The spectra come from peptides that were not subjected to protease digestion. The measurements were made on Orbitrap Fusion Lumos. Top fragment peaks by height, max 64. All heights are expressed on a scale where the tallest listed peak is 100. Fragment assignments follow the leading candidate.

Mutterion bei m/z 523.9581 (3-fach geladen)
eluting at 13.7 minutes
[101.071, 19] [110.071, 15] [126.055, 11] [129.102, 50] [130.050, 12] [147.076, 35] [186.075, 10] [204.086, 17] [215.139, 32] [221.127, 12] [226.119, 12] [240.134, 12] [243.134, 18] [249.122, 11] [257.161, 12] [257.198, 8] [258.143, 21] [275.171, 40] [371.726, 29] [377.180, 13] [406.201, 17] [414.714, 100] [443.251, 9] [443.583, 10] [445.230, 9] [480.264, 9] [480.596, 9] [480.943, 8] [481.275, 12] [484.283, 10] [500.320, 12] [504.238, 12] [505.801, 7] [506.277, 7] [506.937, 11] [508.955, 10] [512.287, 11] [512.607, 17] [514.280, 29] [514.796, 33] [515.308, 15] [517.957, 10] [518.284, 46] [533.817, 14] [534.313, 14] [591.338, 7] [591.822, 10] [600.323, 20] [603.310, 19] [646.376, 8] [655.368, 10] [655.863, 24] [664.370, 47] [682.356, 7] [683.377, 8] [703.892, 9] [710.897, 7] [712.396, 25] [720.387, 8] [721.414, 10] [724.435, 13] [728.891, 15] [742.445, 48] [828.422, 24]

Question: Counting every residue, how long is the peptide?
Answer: 13 amino acid residues.

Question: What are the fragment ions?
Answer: 147.076 = y1 | 504.238 = y4 | 603.310 = y5 | 828.422 = y7 | 414.714 = y7^2 | 600.323 = y10^2 | 664.370 = y11^2 | 443.251 = y11^3 | 728.891 = y12^2 | 243.134 = b2 | 742.445 = b6 | 371.726 = b6^2 | 484.283 = b8^2 | 533.817 = b9^2 | 712.396 = b12^2 | 130.050 = y1-NH3 | 406.201 = y7-NH3^2 | 655.863 = y11-NH3^2 | 724.435 = b6-H2O | 646.376 = b11-H2O^2 | 703.892 = b12-NH3^2 | 215.139 = a2 | 517.957 = prec-H2O^3 | 518.284 = prec-NH3^3 | 226.119 = int. PQ | 240.134 = int. EK-H2O | 257.198 = int. KK | 258.143 = int. EK | 500.320 = int. KKKD | 682.356 = int. PQVKDN | 101.071 = Q immonium | 443.583 = y11^3 M+1

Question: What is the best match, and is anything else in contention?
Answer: LEKKKDPQVKDNQ
Reliability: 0.99
Other contenders: none found